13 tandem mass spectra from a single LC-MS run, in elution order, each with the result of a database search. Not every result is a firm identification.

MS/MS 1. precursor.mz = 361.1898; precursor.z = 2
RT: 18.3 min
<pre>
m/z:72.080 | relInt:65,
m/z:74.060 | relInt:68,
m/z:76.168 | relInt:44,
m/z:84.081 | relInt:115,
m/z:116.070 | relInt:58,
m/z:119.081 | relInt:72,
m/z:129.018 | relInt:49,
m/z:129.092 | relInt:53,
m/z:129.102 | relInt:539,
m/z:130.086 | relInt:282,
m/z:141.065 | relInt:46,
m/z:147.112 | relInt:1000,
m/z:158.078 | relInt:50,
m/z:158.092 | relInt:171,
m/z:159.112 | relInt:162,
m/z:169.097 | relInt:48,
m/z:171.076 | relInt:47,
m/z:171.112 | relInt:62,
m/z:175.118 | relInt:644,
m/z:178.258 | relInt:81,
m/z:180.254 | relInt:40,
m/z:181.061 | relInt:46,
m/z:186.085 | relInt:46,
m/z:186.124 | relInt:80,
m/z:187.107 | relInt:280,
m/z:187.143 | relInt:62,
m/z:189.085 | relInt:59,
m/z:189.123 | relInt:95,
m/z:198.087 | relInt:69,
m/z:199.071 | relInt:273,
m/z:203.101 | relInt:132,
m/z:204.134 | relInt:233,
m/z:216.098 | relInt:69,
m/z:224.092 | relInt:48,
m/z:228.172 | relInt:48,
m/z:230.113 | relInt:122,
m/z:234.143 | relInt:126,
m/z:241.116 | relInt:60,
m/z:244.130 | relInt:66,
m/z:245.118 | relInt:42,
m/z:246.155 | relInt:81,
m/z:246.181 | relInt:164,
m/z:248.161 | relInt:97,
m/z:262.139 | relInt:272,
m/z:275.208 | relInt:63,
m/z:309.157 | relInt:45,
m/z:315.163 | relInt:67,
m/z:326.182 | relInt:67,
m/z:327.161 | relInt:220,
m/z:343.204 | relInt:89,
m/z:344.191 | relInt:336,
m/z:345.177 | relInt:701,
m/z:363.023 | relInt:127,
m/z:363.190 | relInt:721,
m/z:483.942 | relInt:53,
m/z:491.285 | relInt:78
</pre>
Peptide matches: no peptide assigned

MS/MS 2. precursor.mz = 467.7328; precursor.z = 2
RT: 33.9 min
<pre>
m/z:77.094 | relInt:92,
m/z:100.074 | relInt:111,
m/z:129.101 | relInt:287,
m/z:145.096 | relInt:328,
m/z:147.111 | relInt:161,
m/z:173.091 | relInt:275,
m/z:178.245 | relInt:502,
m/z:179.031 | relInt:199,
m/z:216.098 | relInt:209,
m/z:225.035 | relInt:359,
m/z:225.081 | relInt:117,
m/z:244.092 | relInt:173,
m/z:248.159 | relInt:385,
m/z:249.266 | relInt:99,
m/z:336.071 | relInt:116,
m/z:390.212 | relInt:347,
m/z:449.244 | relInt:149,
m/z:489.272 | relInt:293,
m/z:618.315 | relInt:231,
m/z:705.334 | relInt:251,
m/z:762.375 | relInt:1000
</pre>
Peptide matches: unknown

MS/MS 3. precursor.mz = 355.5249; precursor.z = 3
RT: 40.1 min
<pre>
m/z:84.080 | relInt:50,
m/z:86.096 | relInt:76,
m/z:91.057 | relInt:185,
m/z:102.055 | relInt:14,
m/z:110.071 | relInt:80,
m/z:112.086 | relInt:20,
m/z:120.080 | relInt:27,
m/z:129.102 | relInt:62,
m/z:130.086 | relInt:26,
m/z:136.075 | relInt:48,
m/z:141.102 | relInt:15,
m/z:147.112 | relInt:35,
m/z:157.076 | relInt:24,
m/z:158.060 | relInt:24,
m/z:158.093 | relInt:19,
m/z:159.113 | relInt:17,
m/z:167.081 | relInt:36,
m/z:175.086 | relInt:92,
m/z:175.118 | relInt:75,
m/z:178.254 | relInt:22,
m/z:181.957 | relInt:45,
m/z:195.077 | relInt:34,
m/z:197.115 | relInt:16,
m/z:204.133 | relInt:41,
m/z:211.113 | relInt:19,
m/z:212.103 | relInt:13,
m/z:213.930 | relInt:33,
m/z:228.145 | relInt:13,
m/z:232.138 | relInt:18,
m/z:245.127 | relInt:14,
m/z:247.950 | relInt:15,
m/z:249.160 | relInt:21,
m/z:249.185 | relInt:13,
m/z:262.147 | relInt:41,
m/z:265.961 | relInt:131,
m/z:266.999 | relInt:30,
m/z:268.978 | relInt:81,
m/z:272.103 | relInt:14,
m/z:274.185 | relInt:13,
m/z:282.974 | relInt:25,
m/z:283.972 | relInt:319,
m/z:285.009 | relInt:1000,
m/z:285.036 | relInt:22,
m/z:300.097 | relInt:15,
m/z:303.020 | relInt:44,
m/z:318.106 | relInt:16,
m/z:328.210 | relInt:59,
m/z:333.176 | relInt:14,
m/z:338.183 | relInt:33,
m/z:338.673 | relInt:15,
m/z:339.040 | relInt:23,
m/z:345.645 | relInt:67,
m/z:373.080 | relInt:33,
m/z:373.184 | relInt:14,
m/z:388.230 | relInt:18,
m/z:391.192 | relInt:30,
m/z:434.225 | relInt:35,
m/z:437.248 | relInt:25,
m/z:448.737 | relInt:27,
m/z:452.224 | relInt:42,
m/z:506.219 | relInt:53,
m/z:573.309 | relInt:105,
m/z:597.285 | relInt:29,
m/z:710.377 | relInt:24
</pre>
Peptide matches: unassigned

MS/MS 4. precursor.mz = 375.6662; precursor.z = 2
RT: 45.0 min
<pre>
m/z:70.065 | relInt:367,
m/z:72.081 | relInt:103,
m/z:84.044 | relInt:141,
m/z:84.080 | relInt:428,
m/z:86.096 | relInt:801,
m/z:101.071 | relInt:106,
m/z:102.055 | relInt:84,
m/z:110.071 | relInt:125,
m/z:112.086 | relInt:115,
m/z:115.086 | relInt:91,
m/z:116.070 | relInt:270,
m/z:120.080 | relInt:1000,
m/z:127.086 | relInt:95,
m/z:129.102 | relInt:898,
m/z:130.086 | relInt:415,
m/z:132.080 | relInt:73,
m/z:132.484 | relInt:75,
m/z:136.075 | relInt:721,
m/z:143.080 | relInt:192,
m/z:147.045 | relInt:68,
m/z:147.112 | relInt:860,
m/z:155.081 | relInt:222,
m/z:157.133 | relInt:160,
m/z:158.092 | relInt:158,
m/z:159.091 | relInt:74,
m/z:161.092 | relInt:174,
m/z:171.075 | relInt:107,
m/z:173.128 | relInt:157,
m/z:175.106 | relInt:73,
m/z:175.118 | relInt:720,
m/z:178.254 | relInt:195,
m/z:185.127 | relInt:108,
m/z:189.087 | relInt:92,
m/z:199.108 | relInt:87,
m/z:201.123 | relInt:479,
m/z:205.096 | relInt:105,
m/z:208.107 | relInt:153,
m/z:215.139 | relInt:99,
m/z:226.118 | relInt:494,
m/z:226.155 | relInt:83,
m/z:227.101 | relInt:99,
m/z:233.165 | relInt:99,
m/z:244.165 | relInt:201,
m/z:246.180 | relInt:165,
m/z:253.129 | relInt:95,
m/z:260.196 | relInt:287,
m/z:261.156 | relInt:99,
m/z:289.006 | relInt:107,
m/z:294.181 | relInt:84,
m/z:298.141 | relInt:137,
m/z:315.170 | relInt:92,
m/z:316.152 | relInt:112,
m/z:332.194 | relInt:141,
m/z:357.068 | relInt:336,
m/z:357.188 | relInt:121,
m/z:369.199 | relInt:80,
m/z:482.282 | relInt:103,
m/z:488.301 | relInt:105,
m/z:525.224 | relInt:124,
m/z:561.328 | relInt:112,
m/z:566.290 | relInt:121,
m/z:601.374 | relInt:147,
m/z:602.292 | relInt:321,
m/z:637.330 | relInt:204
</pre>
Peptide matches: unidentified

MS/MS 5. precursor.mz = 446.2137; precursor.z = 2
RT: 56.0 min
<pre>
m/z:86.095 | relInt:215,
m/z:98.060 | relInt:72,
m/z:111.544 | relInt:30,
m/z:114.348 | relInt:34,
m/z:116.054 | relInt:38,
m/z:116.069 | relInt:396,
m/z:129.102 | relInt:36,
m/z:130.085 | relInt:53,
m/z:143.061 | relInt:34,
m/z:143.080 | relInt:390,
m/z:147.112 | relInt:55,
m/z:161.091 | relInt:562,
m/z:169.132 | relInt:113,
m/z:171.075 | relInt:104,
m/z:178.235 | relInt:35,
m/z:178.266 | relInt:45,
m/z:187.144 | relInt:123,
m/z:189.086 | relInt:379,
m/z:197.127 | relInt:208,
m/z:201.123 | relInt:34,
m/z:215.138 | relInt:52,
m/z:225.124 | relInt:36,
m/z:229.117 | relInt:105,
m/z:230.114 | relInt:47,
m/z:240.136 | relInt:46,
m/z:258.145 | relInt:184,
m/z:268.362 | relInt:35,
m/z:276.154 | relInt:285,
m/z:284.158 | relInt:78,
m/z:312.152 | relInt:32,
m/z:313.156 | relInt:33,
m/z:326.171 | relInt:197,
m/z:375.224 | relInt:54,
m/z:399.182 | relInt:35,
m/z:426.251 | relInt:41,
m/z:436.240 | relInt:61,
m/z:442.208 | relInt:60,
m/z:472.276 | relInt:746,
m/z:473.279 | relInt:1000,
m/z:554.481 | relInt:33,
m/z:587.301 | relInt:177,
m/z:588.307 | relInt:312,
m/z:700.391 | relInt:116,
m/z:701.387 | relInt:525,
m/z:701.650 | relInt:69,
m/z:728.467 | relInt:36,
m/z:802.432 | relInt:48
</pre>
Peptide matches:
* AASWAEEK (35%)
Ion assignments:
- y1, 147.112
- y2, 276.154
- b2, 143.080
- b3, 230.114
- y1-H2O, 129.102
- y1-NH3, 130.085
- y2-H2O, 258.145

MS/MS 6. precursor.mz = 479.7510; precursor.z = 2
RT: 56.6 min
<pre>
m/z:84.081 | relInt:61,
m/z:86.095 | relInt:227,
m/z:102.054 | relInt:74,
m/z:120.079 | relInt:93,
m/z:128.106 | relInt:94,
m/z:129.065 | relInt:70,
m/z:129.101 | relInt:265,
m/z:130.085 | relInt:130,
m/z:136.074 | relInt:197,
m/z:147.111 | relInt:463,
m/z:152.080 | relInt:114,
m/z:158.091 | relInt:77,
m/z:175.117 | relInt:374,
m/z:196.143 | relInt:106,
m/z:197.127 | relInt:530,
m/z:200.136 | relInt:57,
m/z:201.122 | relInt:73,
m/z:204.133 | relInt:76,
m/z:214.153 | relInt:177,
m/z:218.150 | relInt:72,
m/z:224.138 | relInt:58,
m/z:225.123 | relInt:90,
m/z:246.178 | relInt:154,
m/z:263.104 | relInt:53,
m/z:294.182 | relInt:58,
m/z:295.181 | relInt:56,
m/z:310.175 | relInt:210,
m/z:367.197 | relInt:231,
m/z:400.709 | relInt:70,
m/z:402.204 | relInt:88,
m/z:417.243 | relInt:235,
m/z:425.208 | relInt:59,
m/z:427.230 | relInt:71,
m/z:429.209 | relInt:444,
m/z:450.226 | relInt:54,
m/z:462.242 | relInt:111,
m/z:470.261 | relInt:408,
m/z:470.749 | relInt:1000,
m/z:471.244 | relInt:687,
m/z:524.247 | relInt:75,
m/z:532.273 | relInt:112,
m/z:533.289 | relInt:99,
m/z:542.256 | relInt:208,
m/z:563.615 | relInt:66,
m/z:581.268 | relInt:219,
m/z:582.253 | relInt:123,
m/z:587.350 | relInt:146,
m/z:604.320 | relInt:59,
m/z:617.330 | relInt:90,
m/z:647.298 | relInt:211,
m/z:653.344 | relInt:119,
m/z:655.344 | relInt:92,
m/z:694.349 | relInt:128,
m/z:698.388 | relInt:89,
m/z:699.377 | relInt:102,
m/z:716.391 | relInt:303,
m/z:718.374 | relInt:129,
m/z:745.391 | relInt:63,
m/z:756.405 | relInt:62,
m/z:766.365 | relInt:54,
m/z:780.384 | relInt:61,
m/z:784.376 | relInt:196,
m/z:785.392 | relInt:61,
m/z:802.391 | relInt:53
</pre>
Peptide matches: unidentified

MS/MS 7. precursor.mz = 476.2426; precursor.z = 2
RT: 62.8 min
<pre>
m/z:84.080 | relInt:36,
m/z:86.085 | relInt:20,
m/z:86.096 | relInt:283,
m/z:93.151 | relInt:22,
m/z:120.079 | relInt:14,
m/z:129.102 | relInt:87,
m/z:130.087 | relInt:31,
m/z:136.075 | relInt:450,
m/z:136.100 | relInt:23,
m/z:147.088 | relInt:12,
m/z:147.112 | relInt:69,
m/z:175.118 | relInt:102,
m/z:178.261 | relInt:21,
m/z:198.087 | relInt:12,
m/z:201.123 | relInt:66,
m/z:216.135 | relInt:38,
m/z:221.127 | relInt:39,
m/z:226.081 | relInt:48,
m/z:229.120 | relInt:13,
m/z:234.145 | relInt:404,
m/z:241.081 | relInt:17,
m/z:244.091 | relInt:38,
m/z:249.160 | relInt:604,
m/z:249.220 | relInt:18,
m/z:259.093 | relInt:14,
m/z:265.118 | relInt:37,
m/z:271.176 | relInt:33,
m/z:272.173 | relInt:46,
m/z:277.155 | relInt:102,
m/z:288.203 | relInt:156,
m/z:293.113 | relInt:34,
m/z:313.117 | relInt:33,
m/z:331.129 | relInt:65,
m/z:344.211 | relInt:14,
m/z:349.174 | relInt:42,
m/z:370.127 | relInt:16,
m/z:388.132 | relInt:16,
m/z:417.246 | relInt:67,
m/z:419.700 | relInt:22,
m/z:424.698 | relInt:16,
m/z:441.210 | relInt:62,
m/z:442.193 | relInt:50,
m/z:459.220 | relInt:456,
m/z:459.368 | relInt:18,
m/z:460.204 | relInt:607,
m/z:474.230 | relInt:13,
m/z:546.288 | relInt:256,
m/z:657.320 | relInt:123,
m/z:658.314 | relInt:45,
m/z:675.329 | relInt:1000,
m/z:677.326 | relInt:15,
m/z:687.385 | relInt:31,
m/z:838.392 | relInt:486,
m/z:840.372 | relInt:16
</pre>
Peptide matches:
* LYEEEIR (95%)
Formula: C42H66N10O15
Error: -0.3 ppm
Backbone bonds with an ion: 6 of 6
Order taken from the database: none
Ion assignments:
- y1, 175.118
- y2, 288.203
- y3, 417.246
- y4, 546.288
- y5, 675.329
- y6, 838.392
- y6++, 419.700
- b2, 277.155
- y2-NH3, 271.176
- y5-H2O, 657.320
- a2, 249.160
- EE-H2O internal, 241.081
- EE internal, 259.093
- YE-CO internal, 265.118
- YE internal, 293.113
- EEE-H2O internal, 370.127
- EEE internal, 388.132
- L/I immonium, 86.096
- Y immonium, 136.075

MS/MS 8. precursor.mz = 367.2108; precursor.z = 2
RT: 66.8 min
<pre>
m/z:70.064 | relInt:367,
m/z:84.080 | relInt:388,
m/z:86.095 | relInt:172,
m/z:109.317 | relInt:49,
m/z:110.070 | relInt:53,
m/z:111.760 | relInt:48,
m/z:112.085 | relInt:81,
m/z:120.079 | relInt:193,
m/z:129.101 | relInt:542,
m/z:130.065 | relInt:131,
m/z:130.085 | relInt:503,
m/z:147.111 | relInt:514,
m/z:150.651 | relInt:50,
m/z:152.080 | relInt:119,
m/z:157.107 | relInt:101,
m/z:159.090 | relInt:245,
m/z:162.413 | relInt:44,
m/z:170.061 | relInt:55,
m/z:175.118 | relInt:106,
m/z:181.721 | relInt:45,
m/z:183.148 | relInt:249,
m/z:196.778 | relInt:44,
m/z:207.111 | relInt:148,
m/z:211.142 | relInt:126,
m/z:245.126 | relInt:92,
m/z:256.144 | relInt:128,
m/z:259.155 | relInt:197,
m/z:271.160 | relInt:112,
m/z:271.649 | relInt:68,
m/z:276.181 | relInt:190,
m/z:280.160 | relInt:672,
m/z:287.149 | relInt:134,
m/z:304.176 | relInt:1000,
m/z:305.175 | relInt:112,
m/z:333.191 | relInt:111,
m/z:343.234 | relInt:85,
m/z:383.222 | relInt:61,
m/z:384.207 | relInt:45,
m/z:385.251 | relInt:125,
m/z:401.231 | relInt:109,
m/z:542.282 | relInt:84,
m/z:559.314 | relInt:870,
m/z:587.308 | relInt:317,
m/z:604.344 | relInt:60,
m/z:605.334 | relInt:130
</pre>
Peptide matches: not identified

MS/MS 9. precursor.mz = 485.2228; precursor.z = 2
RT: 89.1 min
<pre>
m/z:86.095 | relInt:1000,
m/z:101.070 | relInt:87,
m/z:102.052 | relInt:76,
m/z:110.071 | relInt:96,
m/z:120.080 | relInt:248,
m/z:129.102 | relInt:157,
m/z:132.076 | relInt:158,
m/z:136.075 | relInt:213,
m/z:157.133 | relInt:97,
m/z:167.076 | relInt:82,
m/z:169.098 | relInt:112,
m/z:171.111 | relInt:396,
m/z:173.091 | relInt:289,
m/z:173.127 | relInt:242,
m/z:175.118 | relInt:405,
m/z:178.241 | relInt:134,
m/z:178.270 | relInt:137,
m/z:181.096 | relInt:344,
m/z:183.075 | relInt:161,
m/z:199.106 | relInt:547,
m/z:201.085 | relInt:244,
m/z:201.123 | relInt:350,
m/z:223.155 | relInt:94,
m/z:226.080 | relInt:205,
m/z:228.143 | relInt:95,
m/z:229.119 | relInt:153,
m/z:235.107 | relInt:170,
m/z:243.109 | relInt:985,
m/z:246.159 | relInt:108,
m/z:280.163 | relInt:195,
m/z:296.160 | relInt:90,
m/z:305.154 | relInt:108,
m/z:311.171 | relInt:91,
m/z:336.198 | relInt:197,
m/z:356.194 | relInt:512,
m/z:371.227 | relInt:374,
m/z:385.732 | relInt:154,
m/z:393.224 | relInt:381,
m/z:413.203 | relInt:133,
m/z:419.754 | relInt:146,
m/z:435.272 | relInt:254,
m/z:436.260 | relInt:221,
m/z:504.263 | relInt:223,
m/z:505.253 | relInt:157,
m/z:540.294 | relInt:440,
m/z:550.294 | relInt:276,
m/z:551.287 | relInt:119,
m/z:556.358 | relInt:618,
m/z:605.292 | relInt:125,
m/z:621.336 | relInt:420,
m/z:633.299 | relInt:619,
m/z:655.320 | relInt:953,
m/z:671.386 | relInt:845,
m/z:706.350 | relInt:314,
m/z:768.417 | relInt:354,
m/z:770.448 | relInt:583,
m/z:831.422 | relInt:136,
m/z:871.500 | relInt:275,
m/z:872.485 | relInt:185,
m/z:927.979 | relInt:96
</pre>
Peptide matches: not identified

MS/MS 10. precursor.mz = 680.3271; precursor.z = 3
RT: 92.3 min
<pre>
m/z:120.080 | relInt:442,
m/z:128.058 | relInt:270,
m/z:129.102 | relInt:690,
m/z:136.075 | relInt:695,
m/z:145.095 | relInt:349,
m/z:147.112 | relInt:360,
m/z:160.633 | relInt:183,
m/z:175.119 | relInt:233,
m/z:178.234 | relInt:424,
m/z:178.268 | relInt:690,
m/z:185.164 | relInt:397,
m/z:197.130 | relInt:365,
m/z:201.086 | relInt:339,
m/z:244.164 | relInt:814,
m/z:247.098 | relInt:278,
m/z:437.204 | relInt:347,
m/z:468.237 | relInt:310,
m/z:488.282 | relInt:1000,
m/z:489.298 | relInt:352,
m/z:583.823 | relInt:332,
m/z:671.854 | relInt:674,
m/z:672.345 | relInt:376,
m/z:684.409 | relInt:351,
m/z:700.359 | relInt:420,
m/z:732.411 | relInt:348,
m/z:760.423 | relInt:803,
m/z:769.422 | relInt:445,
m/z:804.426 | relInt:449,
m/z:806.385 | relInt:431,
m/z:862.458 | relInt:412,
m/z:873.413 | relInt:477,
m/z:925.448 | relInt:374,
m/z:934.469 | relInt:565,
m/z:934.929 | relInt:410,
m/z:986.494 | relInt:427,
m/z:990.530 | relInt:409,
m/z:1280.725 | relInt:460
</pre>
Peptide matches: none found

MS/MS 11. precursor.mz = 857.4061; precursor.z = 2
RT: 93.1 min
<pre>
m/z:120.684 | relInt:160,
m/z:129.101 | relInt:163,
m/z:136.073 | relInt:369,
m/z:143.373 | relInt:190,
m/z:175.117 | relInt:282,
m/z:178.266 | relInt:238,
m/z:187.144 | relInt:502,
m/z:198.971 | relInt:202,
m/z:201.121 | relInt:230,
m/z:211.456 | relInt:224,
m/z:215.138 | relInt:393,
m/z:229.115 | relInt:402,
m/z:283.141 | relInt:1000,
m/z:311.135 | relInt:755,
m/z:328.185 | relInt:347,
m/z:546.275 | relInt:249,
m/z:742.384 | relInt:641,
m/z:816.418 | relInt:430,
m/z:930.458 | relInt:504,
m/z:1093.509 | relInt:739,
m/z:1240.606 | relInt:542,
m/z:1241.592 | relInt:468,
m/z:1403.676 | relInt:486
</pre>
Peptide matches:
* YFYFYNTGLQNQR (90%)
Formula: C81H108N20O22
Error: +1.7 ppm
Backbone bonds with an ion: 6 of 12
Order taken from the database: Y1-F2, T7-Q12
Ion assignments:
- y1, 175.117
- y7, 816.418
- y8, 930.458
- y9, 1093.509
- y10, 1240.606
- y11, 1403.676
- b2, 311.135
- a2, 283.141
- Y immonium, 136.073

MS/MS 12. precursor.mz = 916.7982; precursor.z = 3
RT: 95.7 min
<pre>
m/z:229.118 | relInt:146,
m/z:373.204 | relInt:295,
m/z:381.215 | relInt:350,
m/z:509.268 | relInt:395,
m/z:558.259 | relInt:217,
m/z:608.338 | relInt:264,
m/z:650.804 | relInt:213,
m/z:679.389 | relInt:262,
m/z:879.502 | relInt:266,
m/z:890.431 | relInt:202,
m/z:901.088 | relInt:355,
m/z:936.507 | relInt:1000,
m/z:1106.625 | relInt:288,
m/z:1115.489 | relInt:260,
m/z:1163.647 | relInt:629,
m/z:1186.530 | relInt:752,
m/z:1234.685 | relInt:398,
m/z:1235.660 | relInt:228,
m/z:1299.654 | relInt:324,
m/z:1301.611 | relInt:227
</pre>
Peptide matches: none found

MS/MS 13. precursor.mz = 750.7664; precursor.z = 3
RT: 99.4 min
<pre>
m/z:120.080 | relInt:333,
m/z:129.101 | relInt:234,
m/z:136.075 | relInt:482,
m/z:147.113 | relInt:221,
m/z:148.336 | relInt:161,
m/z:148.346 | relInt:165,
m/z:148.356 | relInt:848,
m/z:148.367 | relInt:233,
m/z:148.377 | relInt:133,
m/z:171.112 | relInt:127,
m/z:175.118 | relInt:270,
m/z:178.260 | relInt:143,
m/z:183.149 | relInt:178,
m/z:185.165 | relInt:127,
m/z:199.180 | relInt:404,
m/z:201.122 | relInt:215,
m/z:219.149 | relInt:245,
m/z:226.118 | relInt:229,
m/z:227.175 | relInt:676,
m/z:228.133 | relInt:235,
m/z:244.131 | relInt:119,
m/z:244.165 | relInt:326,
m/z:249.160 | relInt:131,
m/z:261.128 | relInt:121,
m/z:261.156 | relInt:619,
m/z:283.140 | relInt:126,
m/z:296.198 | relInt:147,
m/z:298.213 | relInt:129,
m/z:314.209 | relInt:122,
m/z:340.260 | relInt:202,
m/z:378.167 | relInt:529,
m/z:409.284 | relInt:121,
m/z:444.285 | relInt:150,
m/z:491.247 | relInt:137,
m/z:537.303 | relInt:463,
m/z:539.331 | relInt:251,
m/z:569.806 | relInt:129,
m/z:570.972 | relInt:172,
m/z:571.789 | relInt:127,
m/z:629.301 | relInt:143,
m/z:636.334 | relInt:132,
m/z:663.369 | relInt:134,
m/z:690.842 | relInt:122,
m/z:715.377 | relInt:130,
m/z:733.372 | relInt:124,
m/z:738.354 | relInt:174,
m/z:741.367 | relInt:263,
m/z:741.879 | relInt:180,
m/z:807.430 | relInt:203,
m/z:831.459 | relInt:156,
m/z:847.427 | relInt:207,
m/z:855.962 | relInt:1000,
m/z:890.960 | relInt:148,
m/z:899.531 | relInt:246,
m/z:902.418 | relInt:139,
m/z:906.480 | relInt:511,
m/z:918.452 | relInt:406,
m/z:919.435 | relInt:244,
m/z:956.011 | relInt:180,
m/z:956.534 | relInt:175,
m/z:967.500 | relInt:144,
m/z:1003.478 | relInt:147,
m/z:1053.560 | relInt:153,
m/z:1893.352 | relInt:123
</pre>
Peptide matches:
* ILIVTPGAGVGGLSHTLATTFPK (90%)
Formula: C104H172N26O29
Error: -0.4 ppm
Backbone bonds with an ion: 7 of 22
Order taken from the database: G7-F21
Ion assignments:
- y1, 147.113
- y2, 244.165
- y17++, 807.430
- y18++, 855.962
- y19++, 906.480
- y20++, 956.011
- b2, 227.175
- b3, 340.260
- y1-H2O, 129.101
- a2, 199.180
- PGA internal, 226.118
- AGV internal, 228.133
- PGAG internal, 283.140
- IVT-H2O internal, 296.198
- IVT internal, 314.209
- F immonium, 120.080

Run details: Recorded for this sample: organism: Saccharomyces cerevisiae. Protease: trypsin. The peptide ions were fragmented by HCD.